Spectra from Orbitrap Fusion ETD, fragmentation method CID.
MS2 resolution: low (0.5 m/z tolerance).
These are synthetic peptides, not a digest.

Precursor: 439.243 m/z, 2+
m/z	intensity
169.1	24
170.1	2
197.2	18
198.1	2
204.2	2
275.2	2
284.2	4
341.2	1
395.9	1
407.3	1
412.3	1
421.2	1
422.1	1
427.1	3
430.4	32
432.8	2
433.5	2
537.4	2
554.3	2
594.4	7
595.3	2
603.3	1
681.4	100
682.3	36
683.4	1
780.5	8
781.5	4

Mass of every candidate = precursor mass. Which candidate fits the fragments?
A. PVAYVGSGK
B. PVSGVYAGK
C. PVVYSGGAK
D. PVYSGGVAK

B, peptide PVSGVYAGK. b and y ions that find a matching peak: 5 for A, 10 for B, 6 for C and 4 for D.

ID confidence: 99%
Annotated peaks: 169.1: a2; 197.2: b2; 204.2: y2; 275.2: y3; 284.2: b3; 341.2: b4; 430.4: prec-H2O 2+; 594.4: y6; 595.3: y6 M+1; 603.3: b6; 681.4: y7; 682.3: y7 M+1; 780.5: y8; 781.5: y8 M+1